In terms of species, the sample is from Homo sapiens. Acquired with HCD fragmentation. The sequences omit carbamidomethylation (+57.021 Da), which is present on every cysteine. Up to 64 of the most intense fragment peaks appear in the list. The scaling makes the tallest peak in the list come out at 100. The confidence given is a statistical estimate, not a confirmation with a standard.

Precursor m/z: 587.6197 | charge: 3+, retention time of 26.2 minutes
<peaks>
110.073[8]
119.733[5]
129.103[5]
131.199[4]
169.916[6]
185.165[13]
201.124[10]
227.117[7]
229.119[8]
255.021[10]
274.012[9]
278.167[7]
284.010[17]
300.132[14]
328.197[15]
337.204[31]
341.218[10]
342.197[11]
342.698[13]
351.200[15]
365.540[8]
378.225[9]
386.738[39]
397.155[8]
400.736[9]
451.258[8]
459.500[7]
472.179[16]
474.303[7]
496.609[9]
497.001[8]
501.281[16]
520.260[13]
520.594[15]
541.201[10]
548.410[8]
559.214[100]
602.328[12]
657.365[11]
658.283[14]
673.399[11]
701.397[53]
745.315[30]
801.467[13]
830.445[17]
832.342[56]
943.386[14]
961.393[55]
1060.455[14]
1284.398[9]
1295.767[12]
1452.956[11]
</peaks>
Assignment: RKTDTVVESSVSGDHSG (prob. 0.99)
Mods: none | Formula: C70H117N23O30 | Monoisotopic mass: 1759.8337 Da | Intensity explained: 56% | Backbone bonds with an ion: 10 of 16 | Protein's organism: Homo sapiens | Stretches of unproven order: R1-D4, G13-D14, H15-G17
Peak identities: {"y3": 300.132, "y5": 472.179, "y6": 559.214, "y7": 658.283, "y8": 745.315, "y9": 832.342, "y10": 961.393, "y11": 1060.455, "b4": 501.281, "b5": 602.328, "b6": 701.397, "b6++": 351.200, "b7++": 400.736, "y6-H2O": 541.201, "y10-H2O": 943.386, "b6-H2O++": 342.197, "a6": 673.399, "int(TV)": 201.124, "int(VE)": 229.119, "imm H": 110.073}